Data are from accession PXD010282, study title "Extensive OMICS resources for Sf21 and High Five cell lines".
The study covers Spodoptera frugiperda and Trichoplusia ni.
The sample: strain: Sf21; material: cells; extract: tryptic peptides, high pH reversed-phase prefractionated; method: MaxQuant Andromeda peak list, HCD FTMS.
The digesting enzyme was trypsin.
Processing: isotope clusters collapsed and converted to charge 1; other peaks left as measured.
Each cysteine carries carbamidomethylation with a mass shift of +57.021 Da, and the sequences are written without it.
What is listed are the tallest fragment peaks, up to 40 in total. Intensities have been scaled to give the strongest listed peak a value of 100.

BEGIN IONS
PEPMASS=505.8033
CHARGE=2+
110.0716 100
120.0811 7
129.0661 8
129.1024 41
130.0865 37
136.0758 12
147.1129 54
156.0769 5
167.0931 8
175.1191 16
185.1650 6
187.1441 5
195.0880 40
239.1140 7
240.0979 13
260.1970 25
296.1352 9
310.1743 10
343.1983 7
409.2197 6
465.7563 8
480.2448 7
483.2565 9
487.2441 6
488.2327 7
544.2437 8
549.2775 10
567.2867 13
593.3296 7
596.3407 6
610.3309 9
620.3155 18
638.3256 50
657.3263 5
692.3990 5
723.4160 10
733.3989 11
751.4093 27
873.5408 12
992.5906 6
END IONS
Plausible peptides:
  HGTITGAIIK | almost certain
Mods: none
Calculated mass: 1009.5920 Da
Bonds covered: 8 of 9
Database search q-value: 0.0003
Precursor neutral mass: 1009.592 Da
Stretches of unproven order: T5-G6
Peak annotations: 110.0716 -> imm(H), 129.0661 -> GA internal, 129.1024 -> y1-H2O, 130.0865 -> y1-NH3, 147.1129 -> y1, 167.0931 -> a2, 195.0880 -> b2, 260.1970 -> y2, 296.1352 -> b3, 343.1983 -> ITGA internal, 409.2197 -> b4, 549.2775 -> b6-H2O, 567.2867 -> b6, 610.3309 -> a7, 620.3155 -> b7-H2O, 638.3256 -> b7, 723.4160 -> a8, 733.3989 -> b8-H2O, 751.4093 -> b8, 873.5408 -> y9